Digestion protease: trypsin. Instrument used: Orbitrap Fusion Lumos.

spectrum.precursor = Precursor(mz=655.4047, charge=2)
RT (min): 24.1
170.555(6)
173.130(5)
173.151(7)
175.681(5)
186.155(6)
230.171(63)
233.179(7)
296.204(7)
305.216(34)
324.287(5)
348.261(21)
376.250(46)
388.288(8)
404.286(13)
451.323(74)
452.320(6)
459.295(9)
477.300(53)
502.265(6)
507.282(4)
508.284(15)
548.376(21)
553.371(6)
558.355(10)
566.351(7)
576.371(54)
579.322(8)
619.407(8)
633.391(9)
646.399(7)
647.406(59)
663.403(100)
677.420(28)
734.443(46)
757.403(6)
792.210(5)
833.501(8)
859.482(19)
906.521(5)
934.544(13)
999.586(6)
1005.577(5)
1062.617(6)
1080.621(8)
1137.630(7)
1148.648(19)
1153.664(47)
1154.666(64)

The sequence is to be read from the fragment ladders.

The precursor m/z of 655.4047 at charge 2+ translates to a neutral mass of 1308.795 Da.

We read the y series from the C-terminus, starting from water plus a proton (19.018):
y1 451.323: +432.305 = K(+304.21)
y2 566.351: +115.028 = D
y3 663.403: +97.052 = P
y4 734.443: +71.040 = A
y5 833.501: +99.058 = V
y6 934.544: +101.043 = T
Taking the last y ion from MH+ leaves 375.26 = A with the terminal +304.21

From the N-terminus, the b series, with one proton (1.007) as its origin:
b1 376.250: +375.243 = A with the terminal +304.21
b2 477.300: +101.050 = T
b3 576.371: +99.071 = V
b4 647.406: +71.035 = A
b6 859.482: +212.076 = maybe D + P; order not shown
From the last b ion up to MH+ less water: 432.31 = K(+304.21)

The matched peptide is (+304.21)-ATVAPDK(+304.21), calculated mass 1308.790 Da.

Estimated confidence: 99%
Annotated peaks:
cleaved tag 305.22
a1+ 348.26
b1+ 376.25
y1+ 451.32
b2-H2O+ 459.30
b2+ 477.30
a3+ 548.38
b3-H2O+ 558.36
y2+ 566.35
b3+ 576.37
a4+ 619.41
parent-H2O++ 646.40
b4+ 647.41
y3+ 663.40
y4+ 734.44
y5+ 833.50
b6+ 859.48
y6+ 934.54